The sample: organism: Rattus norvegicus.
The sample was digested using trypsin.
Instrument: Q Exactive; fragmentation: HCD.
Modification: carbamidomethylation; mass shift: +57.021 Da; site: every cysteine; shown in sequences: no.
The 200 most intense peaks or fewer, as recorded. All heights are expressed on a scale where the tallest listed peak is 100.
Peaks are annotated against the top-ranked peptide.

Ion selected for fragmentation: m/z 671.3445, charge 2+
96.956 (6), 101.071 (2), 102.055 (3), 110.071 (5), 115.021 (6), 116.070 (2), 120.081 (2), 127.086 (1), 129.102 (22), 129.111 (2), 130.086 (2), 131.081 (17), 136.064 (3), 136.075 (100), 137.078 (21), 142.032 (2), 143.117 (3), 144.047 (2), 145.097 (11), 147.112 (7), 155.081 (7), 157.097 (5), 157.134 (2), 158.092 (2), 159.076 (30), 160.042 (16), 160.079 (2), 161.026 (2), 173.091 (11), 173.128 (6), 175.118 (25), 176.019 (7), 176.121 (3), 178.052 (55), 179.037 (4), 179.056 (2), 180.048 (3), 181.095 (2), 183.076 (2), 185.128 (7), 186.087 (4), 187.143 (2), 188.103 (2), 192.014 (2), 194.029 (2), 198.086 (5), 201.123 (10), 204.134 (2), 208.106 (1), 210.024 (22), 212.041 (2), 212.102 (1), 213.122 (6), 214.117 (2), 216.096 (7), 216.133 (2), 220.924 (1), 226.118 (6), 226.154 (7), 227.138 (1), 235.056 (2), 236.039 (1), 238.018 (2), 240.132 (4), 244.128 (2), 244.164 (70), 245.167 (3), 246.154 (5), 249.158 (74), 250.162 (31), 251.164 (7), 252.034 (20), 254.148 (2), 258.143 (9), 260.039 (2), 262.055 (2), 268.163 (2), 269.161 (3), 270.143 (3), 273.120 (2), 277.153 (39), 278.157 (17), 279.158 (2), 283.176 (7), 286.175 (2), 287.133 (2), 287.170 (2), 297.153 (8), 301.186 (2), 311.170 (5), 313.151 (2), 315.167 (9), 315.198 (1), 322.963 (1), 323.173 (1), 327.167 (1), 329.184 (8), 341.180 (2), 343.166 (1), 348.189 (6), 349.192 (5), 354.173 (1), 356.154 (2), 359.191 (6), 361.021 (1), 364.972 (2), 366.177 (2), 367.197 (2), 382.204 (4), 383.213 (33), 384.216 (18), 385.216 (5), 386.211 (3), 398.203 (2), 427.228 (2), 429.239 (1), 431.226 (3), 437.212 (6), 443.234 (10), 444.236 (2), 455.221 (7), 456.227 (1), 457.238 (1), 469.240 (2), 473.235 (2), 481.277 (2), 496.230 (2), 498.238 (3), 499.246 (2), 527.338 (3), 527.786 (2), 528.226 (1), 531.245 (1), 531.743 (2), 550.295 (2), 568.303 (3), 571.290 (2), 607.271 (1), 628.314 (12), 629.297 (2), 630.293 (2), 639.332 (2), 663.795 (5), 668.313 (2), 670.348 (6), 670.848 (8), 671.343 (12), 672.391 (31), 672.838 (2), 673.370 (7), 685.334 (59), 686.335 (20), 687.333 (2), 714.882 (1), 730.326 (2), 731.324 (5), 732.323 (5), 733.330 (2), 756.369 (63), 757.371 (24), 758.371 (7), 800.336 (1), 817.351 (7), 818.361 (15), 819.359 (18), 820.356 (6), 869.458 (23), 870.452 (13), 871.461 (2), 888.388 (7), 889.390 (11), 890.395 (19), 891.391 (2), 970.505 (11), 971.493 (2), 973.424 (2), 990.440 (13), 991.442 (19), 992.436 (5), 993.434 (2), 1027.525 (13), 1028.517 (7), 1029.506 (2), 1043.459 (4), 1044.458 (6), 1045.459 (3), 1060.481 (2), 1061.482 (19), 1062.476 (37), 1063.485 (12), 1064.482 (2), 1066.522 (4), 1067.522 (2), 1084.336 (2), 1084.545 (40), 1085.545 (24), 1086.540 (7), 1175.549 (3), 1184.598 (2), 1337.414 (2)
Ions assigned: 756.37 (y9), 685.33 (y8), 1084.55 (y13), 159.08 (b2), 175.12 (y1), 757.37 (y9 13C), 1085.55 (y13 13C), 869.46 (y10), 686.34 (y8 13C), 131.08 (a2), 1027.53 (y12), 671.34 (parent^2), 628.31 (y7), 970.51 (y11), 443.23 (y5), 315.17 (b4), 258.14 (b3), 297.15 (b4-H2O), 216.10 (int. GGT), 455.22 (b6-H2O), 758.37 (y9 13C2), 1086.54 (y13 13C2), 198.09 (int. GGT-H2O), 186.09 (int. AGG), 240.13 (b3-H2O), 386.21 (y4), 176.12 (y1 13C), 568.30 (b7-H2O), 268.16 (int. TLA-H2O), 687.33 (y8 13C2), 101.07 (Imm-Q), 286.18 (int. TLA), 668.31 (y8-NH3), 473.24 (b6), 444.24 (y5 13C), 158.09 (y1-NH3), 214.12 (int. VGG), 571.29 (y6), 160.08 (b2 13C), 287.17 (a4), 212.10 (int. GGP), 456.23 (b6-H2O 13C), 354.17 (b5-H2O)
Rank 1: SAVGGTLAGGQGGPGR
Reliability: 0.99
Modified residues: none | Molecular formula: C54H92N20O20 | Precursor error: -3.9 ppm | Explained intensity: 29% | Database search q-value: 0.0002 | Observed mass: 1340.674 Da | Order taken from the database: S1-A2, G13-G15